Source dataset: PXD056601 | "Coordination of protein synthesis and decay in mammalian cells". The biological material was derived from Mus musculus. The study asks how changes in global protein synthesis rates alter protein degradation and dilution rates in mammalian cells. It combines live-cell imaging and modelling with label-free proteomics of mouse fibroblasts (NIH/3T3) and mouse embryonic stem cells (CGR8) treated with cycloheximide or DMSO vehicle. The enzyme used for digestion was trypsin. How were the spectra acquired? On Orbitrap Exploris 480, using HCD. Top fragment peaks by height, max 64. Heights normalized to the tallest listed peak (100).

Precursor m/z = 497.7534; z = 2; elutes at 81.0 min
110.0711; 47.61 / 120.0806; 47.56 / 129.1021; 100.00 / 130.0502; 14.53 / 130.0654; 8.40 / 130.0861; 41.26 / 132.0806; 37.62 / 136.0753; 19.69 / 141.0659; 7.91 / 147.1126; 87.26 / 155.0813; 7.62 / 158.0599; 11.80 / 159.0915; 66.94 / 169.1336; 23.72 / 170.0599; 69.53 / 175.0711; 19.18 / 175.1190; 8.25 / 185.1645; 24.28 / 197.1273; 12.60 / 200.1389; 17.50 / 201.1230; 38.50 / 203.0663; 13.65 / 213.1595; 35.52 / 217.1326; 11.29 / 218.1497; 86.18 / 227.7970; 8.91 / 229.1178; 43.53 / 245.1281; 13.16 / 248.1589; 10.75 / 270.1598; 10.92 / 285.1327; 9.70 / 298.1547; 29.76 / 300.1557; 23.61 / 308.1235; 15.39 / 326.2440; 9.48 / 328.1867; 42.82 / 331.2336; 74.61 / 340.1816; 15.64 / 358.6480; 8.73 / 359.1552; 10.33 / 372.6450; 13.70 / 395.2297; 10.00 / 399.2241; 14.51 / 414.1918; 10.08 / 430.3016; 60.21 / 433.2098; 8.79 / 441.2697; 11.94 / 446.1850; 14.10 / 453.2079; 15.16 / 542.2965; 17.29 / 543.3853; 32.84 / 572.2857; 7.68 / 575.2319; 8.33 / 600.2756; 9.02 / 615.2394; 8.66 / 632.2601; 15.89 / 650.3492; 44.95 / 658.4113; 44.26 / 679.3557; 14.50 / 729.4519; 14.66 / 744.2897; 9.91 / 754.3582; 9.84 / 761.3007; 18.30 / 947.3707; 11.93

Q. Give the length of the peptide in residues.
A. A total of 8 residues.

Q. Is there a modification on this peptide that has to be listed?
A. No.

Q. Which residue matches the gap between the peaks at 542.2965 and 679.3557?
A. Subtraction gives 137.0592, which matches the residue mass of histidine (H) (137.0589).

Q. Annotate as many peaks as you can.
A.
147.1126,y1 +K
248.1589,y2 +T
395.2297,y3 +F
542.2965,y4 +F
679.3557,y5 +H
340.1816,y5^2+
203.0663,b2 +DS
453.2079,b4 +LH
600.2756,b5 +F
129.1021,y1-H2O
130.0861,y1-NH3
175.0711,a2
572.2857,a5
110.0711,immonium H
120.0806,immonium F

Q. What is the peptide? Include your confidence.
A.
1. DSLHFFTK: very high
Another precursor seems to contribute: WKDSDEADLVLAK, 3+, precursor 497.25. Ions: y2 218.1497, y3 331.2336, y4 430.3016, y5 543.3853, y6 658.4113, y7 729.4519, b8 947.3707